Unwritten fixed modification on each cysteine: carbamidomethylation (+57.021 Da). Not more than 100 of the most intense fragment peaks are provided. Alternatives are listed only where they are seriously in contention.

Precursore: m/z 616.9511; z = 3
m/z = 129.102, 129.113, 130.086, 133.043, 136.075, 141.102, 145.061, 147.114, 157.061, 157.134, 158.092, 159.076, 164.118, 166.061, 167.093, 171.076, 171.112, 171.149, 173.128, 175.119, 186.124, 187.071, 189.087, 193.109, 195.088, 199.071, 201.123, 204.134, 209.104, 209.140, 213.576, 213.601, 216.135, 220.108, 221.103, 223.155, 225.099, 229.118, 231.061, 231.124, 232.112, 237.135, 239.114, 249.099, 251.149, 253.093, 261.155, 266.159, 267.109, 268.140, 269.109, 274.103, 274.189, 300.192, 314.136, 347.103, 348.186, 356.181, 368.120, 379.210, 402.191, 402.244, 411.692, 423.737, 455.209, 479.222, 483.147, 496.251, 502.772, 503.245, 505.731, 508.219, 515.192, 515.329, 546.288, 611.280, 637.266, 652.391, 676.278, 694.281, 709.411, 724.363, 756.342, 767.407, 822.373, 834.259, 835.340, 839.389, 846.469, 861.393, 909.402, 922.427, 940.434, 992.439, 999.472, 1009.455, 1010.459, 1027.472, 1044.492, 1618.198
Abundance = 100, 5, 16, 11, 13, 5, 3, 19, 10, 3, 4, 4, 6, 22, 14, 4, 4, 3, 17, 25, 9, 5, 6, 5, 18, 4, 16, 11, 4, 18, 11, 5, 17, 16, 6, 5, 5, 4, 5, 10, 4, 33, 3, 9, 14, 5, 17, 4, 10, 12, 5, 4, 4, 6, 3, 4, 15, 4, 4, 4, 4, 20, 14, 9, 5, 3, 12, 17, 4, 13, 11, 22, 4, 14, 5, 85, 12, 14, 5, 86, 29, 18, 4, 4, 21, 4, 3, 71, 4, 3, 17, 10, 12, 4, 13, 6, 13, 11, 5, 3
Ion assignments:
147.114 y1
204.134 y2
261.155 y3
348.186 y4
508.219 y5
637.266 y6
694.281 y7
822.373 y8
411.692 y8++
909.402 y9
455.209 y9++
1010.459 y10
505.731 y10++
268.140 b2
496.251 b4
611.280 b5
724.363 b6
839.389 b7
940.434 b8
1027.472 b9
129.102 y1-H2O
130.086 y1-NH3
186.124 y2-H2O
676.278 y7-H2O
992.439 y10-H2O
479.222 b4-NH3
922.427 b8-H2O
1009.455 b9-H2O
999.472 a9
145.061 internal SG
159.076 internal GE-CO
171.076 internal TS-H2O
187.071 internal GE
189.087 internal TS
201.123 internal LD-CO
216.135 internal SK
229.118 internal LD
231.061 internal DD
347.103 internal GEC
129.113 immonium R
133.043 immonium C(cam)
Match: (pyro)-QRLDDLDTSKGECSGGK, probability 99%
Formula: C73H121N23O31S
Precursor error: -0.3 ppm
Matched intensity: 59%
From protein: Superoxide dismutase copper/zinc binding domain-containing protein (DPMN_117744, A0A9D4JL19)
Location: 61-77
Taxon: Dreissena polymorpha
Neutral mass: 1847.831 Da

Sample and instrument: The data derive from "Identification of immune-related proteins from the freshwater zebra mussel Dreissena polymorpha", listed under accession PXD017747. Derived from Dreissena polymorpha. Peptides were produced with trypsin as the protease. The instrument was Q Exactive HF.